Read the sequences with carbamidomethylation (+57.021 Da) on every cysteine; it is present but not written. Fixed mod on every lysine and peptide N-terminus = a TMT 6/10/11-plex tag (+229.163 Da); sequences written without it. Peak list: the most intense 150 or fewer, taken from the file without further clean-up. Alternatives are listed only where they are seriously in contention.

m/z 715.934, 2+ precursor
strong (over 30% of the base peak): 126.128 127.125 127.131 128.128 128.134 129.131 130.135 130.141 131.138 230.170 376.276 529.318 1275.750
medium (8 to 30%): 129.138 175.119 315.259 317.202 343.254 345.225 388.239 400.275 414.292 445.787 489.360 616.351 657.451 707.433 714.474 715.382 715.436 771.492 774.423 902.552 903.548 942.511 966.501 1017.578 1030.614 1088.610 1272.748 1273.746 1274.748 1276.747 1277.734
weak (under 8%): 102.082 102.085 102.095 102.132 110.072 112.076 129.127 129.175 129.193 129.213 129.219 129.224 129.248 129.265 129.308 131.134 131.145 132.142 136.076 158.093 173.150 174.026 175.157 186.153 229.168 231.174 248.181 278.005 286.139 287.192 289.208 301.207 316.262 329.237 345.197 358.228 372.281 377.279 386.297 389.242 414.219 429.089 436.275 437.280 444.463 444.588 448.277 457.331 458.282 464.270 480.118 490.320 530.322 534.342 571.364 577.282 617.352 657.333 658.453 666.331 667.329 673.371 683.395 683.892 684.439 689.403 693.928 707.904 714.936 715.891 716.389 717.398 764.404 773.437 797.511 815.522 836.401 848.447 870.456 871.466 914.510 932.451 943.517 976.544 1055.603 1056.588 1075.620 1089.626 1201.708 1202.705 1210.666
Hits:
1) LADSTGPALK, confident
Formula: C58[13C]8H113N13[15N]2O19
Calculated mass: 1429.8546 Da
Share of listed intensity explained: 63%
Backbone bonds with an ion: 7 of 9
Protein: Septin 9 (Septin9, A0ABK0LMP6)
Position in protein: 57-66
Peak assignments:
ion	m/z
y1 +K	376.276
y2 +L	489.360
y4 +PA	657.451
y6 +TG	815.522
y7 +S	902.552
y8 +D	1017.578
y9 +A	1088.610
b1 +L	343.254
b2 +A	414.292
b3 +D	529.318
b4 +S	616.351
b6 +TG	774.423
b8 +PA	942.511
b9 +L	1055.603
y6-H2O	797.511
a1	315.259
a2	386.297
a8	914.510
intact tag	230.170
tag reporter	126.128
tag reporter	127.125
tag reporter	127.131
tag reporter	128.128
tag reporter	128.134
tag reporter	129.127
tag reporter	129.131
tag reporter	129.138
tag reporter	130.135
tag reporter	130.141
tag reporter	131.134
tag reporter	131.138
tag reporter	131.145
tag reporter M+1	132.142
intact tag M+1	231.174
a1 M+1	316.262
y1 M+1	377.279
b3 M+1	530.322
b4 M+1	617.352
y4 M+1	658.453
y7 M+1	903.548
b8 M+1	943.517

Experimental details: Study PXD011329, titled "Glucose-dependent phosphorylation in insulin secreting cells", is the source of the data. Sampled organism(s): Rattus norvegicus. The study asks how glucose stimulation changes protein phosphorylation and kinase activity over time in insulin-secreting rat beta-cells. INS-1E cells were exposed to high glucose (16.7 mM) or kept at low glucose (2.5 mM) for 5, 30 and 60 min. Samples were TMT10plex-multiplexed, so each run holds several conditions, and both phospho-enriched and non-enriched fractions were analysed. Sample details: strain: INS-1E; material: cell lysate; medium: Krebs-Ringer bicarbonate HEPES buffer; multiplexed conditions: high glucose 16.7 mM and low glucose 2.5 mM at 5, 30 and 60 min. Enzyme used for proteolysis: trypsin. MS/MS acquired on LTQ Orbitrap Elite.